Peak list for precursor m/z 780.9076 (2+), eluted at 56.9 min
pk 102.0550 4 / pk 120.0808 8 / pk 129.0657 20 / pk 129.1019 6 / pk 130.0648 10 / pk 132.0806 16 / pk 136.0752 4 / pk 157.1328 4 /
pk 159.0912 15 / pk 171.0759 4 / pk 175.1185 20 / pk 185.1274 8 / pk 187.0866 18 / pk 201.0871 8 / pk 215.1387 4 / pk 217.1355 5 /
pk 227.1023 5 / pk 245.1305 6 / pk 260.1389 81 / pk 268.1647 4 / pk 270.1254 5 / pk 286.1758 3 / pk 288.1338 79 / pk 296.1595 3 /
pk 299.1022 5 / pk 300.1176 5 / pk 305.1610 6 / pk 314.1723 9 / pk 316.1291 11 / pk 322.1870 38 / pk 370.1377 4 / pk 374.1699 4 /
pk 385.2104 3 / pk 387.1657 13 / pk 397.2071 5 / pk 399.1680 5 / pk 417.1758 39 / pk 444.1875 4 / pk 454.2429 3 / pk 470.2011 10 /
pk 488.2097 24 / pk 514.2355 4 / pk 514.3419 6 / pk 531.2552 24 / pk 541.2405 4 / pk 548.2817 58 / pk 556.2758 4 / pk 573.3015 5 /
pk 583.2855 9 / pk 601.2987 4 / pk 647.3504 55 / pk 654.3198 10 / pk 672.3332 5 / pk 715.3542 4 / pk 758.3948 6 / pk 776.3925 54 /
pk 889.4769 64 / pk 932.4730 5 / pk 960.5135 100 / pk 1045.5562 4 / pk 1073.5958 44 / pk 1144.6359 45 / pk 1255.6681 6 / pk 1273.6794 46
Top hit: TWEALALEVPEFR
Reliability: 0.99
Modifications: none | Elemental formula: C73H109N17O21 | Matched intensity: 85% | Bond coverage: 10 of 12 | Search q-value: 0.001 | Observed mass: 1559.801 Da
Fragment annotation: y1 175.12, y2 322.19, y4 548.28, y5 647.35, y6 776.39, y7 889.48, y8 960.51, y9 1073.60, y10 1144.64, y11 1273.68, b2 288.13, b3 417.18, b4 488.21, b5 601.30, b6 672.33, y2-NH3 305.16, y4-NH3 531.26, y11-H2O 1255.67, b2-H2O 270.13, b3-H2O 399.17, b4-H2O 470.20, b5-H2O 583.29, b6-H2O 654.32, a2 260.14, a5 573.30, internal AL-CO 157.13, internal AL 185.13, internal EA 201.09, internal PE 227.10, internal EAL-H2O 296.16, internal EAL 314.17, internal WE 316.13, internal PEF 374.17, internal EALA 385.21, internal WEA 387.17, imm. E 102.06, imm. F 120.08, imm. W 159.09

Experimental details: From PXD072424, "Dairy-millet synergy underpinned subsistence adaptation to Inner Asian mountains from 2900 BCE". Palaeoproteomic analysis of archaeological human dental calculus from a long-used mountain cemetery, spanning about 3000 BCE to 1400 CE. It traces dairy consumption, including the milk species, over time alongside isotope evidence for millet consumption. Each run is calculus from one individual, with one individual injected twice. Sample details: organism: Homo sapiens; material: dental calculus; extract: EDTA demineralization, FASP tryptic digest. For digestion, trypsin was used. Instrument | Q Exactive HF.